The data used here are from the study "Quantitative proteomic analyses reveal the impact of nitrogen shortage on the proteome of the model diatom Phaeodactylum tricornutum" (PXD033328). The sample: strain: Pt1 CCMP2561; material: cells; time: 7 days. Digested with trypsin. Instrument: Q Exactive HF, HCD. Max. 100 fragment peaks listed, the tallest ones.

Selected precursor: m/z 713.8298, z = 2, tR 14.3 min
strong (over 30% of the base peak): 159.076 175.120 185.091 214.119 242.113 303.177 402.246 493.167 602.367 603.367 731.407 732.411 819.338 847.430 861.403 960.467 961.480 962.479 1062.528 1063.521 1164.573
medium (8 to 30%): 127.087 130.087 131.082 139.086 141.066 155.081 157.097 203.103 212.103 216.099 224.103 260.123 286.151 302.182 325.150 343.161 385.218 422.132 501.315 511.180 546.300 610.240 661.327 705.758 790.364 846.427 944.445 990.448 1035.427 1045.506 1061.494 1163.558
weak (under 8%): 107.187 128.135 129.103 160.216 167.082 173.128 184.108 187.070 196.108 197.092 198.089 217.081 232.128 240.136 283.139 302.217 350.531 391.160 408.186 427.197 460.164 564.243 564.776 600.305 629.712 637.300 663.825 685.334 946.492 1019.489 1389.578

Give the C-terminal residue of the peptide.
Arginine, R.

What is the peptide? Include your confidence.
PGPNAEAEDGSAGVR
Estimated confidence: 99%

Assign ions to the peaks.
127.09,a2
155.08,b2
175.12,y1
385.22,y4-NH3
402.25,y4
546.30,y6
637.30,b7
661.33,y7
790.36,y8
861.40,y9
990.45,y10
1061.49,y11

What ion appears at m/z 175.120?
Assignment for m/z 175.120: y1, i.e. the last residue (R), charge 1+.

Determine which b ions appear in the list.
b2 and b7.

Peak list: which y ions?
y1, y4, y6, y7, y8, y9, y10 and y11.